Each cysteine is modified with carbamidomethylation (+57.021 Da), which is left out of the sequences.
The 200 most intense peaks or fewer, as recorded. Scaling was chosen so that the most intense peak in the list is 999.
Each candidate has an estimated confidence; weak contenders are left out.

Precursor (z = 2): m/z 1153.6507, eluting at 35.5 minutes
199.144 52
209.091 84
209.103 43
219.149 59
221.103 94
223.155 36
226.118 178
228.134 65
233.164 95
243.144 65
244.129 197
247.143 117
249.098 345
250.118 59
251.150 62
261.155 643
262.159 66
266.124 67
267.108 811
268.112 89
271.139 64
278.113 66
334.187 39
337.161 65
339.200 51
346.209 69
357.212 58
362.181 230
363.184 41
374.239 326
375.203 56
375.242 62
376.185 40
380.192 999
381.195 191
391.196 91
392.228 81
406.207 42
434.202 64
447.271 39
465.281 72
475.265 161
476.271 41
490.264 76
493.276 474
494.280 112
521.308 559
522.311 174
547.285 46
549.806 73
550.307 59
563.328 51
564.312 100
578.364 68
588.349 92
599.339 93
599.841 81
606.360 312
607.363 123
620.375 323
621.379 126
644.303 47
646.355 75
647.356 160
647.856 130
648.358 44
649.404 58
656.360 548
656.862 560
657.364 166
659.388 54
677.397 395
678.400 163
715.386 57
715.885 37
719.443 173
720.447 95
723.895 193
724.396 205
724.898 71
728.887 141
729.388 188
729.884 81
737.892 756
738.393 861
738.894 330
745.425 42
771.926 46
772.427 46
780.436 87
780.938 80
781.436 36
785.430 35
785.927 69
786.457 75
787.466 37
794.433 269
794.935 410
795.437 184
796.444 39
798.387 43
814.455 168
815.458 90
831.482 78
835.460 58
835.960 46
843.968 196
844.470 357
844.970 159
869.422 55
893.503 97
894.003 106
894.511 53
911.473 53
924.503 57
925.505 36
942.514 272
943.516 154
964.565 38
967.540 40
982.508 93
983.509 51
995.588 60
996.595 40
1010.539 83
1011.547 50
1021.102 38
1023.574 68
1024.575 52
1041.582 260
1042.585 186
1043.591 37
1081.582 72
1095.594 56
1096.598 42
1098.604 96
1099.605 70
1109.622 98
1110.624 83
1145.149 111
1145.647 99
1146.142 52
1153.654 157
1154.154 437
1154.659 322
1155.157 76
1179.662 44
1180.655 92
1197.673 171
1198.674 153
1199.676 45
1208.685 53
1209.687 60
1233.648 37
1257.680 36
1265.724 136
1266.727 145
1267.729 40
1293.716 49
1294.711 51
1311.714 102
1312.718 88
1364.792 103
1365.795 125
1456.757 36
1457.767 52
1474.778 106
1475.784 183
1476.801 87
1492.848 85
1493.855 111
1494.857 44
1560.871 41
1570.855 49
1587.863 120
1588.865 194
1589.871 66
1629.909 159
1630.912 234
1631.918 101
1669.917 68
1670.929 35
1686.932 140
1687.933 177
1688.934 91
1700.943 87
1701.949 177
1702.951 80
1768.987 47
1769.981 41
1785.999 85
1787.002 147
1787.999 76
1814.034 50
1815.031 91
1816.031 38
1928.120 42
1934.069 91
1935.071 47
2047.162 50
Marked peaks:
y2: 261.155
y3: 374.239
y4: 521.308
y5: 620.375
y6: 719.443
y8: 995.588
y11: 1265.724
y12: 1364.792
y13: 1492.848
y14: 1629.909
y15: 1700.943
y16: 1814.034
b2: 267.108
b3: 380.192
b4: 493.276
b5: 606.360
b6: 677.397
b7: 814.455
b8: 942.514
b9: 1041.582
b10: 1098.604
b10(2+): 549.806
b11: 1197.673
b11(2+): 599.339
b12: 1311.714
b12(2+): 656.360
b13: 1474.778
b13(2+): 737.892
b14: 1587.863
b14(2+): 794.433
b15: 1686.932
b15(2+): 843.968
b16: 1785.999
b16(2+): 893.503
b18(2+): 1023.574
y2-H2O: 243.144
y2-NH3: 244.129
y3-NH3: 357.212
b2-H2O: 249.098
b3-H2O: 362.181
b4-H2O: 475.265
b5-H2O: 588.349
b6-H2O: 659.388
b8-H2O: 924.503
b10-NH3: 1081.582
b11-H2O: 1179.662
b11-NH3: 1180.655
b12-H2O(2+): 647.356
b13-H2O: 1456.757
b13-H2O(2+): 728.887
b14-H2O(2+): 785.430
b14-NH3(2+): 785.927
b15-NH3: 1669.917
b15-NH3(2+): 835.460
a4: 465.281
a5: 578.364
a6: 649.404
a7: 786.457
prec-NH3(2+): 1145.149
prec(2+): 1153.654
internal VV: 199.144
internal AH: 209.103
internal VF-CO: 219.149
internal HI-CO: 223.155
internal QV: 228.134
internal VF: 247.143
internal NY-CO: 250.118
internal HI: 251.150
internal HQ: 266.124
internal GVN: 271.139
internal NY: 278.113
internal AHQ: 337.161
internal VVF: 346.209
internal FLN: 375.203
internal NYI: 391.196
internal GVNY: 434.202
internal VNYI: 490.264
y2 iso1: 262.159
b2 iso1: 268.112
b3-H2O iso1: 363.184
y3 iso1: 375.242
b3 iso1: 381.195
b4-H2O iso1: 476.271
b4 iso1: 494.280
y4 iso1: 522.311
b10(2+) iso1: 550.307
b11(2+) iso1: 599.841
b5 iso1: 607.363
y5 iso1: 621.379
b12-H2O(2+) iso1: 647.856
b12-H2O(2+) iso2: 648.358
b12(2+) iso1: 656.862
b12(2+) iso2: 657.364
b6 iso1: 678.400
y6 iso1: 720.447
b13-H2O(2+) iso1: 729.388
b13-H2O(2+) iso2: 729.884
b13(2+) iso1: 738.393
b13(2+) iso2: 738.894
a7 iso1: 787.466
b14(2+) iso1: 794.935
b14(2+) iso2: 795.437
b7 iso1: 815.458
b15-NH3(2+) iso1: 835.960
b15(2+) iso1: 844.470
b15(2+) iso2: 844.970
b16(2+) iso1: 894.003
b16(2+) iso2: 894.511
b8-H2O iso1: 925.505
b8 iso1: 943.516
y8 iso1: 996.595
b9 iso1: 1042.585
b9 iso2: 1043.591
b10 iso1: 1099.605
prec-NH3(2+) iso1: 1145.647
prec-NH3(2+) iso2: 1146.142
b11 iso1: 1198.674
b11 iso2: 1199.676
y11 iso1: 1266.727
y11 iso2: 1267.729
b12 iso1: 1312.718
y12 iso1: 1365.795
b13-H2O iso1: 1457.767
b13 iso1: 1475.784
y13 iso1: 1493.855
y13 iso2: 1494.857
b14 iso1: 1588.865
b14 iso2: 1589.871
y14 iso1: 1630.912
y14 iso2: 1631.918
b15-NH3 iso1: 1670.929
b15 iso1: 1687.933
b15 iso2: 1688.934
y15 iso1: 1701.949
y15 iso2: 1702.951
b16 iso1: 1787.002
b16 iso2: 1787.999
y16 iso1: 1815.031
y16 iso2: 1816.031
Best match: EHILLAHQVGVNYIVVFLNK
Probability: 90%
Next best: HEILLAHQVGVNYIVVFLNK 10%
These differ by one swap of neighbours.
Modified residues: none | Chemical formula: C109H172N28O27 | Calculated mass: 2305.2947 Da | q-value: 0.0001 | From protein: Elongation factor Tu (tuf, L7VVM9) | Residues: 120-139 | Protein's organism: Thermoclostridium stercorarium | Residues the ladder does not order: E1-H2, N19-K20

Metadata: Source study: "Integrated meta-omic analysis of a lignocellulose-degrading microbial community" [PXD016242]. Recorded for this sample: organism: SEM1b microbial consortium (Ruminiclostridium thermocellum, Coprothermobacter proteolyticus, Methanothermobacter thermautotrophicus and others); material: cells from culture; medium: spruce cellulose medium; time: 18 h. Protease: trypsin. Instrument used: Q Exactive. Fragmentation used: HCD.